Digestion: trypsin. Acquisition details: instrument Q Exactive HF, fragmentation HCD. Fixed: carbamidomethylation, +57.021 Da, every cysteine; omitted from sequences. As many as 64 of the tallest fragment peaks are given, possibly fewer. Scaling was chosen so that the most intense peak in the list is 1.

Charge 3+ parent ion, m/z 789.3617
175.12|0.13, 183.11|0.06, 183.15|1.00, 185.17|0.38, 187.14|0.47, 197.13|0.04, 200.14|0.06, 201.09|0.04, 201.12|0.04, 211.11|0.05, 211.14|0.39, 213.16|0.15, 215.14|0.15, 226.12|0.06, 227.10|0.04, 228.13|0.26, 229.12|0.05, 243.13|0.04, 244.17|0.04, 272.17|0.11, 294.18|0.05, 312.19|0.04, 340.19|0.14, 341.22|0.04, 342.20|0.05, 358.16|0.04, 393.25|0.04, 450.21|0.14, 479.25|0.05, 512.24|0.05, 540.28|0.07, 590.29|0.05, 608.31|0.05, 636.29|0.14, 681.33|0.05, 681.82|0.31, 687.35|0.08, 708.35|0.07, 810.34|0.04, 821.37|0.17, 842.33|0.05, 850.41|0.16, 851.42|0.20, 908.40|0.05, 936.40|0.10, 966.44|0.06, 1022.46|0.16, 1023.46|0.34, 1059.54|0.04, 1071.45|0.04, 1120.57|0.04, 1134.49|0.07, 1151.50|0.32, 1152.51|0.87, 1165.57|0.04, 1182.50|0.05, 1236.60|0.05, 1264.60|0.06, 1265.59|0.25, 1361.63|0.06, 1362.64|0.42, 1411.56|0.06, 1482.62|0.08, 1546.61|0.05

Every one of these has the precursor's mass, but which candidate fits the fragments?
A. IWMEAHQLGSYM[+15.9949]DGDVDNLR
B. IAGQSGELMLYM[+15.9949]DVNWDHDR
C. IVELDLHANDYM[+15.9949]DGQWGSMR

C, which is IVELDLHANDYM[+15.9949]DGQWGSMR.

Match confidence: 0.99
Assignments:
| m/z | ion |
|---|---|
| 175.12 | y1 |
| 185.17 | a2 |
| 213.16 | b2 |
| 342.20 | b3 |
| 450.21 | y4 |
| 636.29 | y5 |
| 821.37 | y7 |
| 936.40 | y8 |
| 1120.57 | b10 |
| 1182.50 | y10-CH4SO |
| 1411.56 | y12-CH4SO |
| 1546.61 | y13 |
Looks chimeric with: TIPIEGDYFTYTR, 2+, precursor 788.39. Ions: b2 215.14, b3 312.19, y4 540.28, y5 687.35, y6 850.41, y8 1022.46, y9 1151.50, y11 1361.63